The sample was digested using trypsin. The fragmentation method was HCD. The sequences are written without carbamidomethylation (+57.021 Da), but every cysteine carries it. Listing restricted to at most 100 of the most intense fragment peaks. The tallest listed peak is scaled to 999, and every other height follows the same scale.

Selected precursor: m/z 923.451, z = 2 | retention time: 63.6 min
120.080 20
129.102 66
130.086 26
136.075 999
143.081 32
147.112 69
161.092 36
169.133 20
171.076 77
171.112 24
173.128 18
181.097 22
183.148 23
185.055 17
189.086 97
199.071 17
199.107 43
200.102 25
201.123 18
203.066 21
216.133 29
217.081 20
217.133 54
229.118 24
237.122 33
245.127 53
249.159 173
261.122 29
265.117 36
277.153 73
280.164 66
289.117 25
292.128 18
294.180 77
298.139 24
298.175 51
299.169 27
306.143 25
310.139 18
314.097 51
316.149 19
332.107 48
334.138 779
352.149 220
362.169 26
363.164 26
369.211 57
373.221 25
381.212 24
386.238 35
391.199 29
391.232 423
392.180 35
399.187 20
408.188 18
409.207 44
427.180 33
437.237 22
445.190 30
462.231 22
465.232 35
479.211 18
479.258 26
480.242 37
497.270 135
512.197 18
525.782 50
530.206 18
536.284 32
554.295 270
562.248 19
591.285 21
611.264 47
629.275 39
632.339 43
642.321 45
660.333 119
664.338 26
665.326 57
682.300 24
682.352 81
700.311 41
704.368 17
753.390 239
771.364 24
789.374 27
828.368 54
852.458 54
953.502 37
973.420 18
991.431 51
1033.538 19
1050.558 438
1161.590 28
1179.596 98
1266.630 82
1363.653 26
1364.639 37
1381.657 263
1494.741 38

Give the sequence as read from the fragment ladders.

The 2+ precursor at m/z 923.451 corresponds to a neutral mass of 1844.887 Da.

Reading from the C-terminal end, the y series starts at water plus a proton (19.018):
y1 147.112: +128.094 = K
y2 294.180: +147.068 = F
y3 391.232: +97.052 = P
y4 554.295: +163.063 = Y
y5 682.352: +128.057 = Q
y6 753.390: +71.038 = A
y7 852.458: +99.068 = V
y8 953.502: +101.044 = T
y9 1050.558: +97.056 = P
y10 1179.596: +129.038 = E
y11 1266.630: +87.034 = S
y12 1381.657: +115.027 = tentatively D
y13 1494.741: +113.084 = L/I
The whole peptide (MH+) lies 351.15 above the last y ion, matching unidentified residues

b series, N-terminal end first, starting from the mass of a proton (1.007):
b2 189.086: +188.079 = a gap, perhaps G + M, or S + T
b3 352.149: +163.063 = Y
b4 465.232: +113.083 = L/I

Partial sequence: <gap 188.079>YL<gap 115.027>SEPTVAQYPFK. Each L may be isoleucine.

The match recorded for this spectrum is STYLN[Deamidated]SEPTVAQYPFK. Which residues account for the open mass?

188.079: ST, 188.080 by calculation
115.027: N[Deamidated], 115.027 by calculation
Total: 1844.883 Da calculated, 1844.887 Da from the precursor.

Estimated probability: 99%
Peak assignments:
136.075,imm. Y
334.138,b3-H2O
1050.558,y9
391.232,y3
554.295,y4
1381.657,y12
753.390,y6
352.149,b3
497.270,internal PTVAQ
660.333,internal PTVAQY
1179.596,y10
189.086,b2
1266.630,y11
682.352,y5
294.180,y2
171.076,b2-H2O
277.153,y2-NH3
147.112,y1
129.102,y1-H2O
280.164,internal PTV-H2O
369.211,internal PTVA
665.326,y5-NH3
852.458,y7
217.133,internal PF-CO
245.127,internal PF
298.175,internal PTV
314.097,internal N[Deamidated]SE-H2O
525.782,y9^2
332.107,internal N[Deamidated]SE
199.107,internal PT
1494.741,y13
1364.639,y12-NH3
953.502,y8
161.092,a2
265.117,internal TY
392.180,internal YLN[Deamidated]
465.232,b4
237.122,internal TY-CO
536.284,y4-H2O
445.190,internal LN[Deamidated]SE
261.122,internal YP
1161.590,y10-H2O
299.169,internal VAQ
130.086,y1-NH3
363.164,internal AQY
1363.653,y12-H2O
373.221,y3-H2O
200.102,internal AQ
229.118,internal LN[Deamidated]
298.139,internal LN[Deamidated]S-H2O
171.112,internal VA
181.097,internal PT-H2O
437.237,a4
462.231,internal VAQY
203.066,internal N[Deamidated]S
120.080,imm. F
217.081,internal SE
316.149,internal LN[Deamidated]S
1033.538,y9-NH3
562.248,b5-H2O
173.128,internal TV-CO
292.128,internal QY
201.123,internal TV
479.211,internal YLN[Deamidated]S
408.188,internal YPF
199.071,internal SE-H2O
185.055,internal N[Deamidated]S-H2O